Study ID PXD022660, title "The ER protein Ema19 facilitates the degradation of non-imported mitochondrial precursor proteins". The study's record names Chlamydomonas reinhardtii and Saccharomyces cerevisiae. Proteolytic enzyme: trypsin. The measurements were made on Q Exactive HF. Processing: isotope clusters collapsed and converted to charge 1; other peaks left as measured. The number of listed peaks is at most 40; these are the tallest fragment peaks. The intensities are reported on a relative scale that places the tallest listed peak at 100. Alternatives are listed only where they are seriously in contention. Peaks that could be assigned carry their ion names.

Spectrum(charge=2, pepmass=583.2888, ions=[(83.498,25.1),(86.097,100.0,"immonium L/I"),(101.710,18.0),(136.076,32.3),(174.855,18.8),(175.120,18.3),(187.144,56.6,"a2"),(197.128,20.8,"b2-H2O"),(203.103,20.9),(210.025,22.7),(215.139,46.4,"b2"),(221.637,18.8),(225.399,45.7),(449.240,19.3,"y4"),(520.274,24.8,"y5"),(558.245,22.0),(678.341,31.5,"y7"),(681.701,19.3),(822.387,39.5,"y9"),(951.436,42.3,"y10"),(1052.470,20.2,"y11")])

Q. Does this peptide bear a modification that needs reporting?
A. No, there is none to report.

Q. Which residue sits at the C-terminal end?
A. Lysine, written K.

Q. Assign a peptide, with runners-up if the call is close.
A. ITEGSSAASNTK
Reliability: 0.99

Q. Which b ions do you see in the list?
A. b2.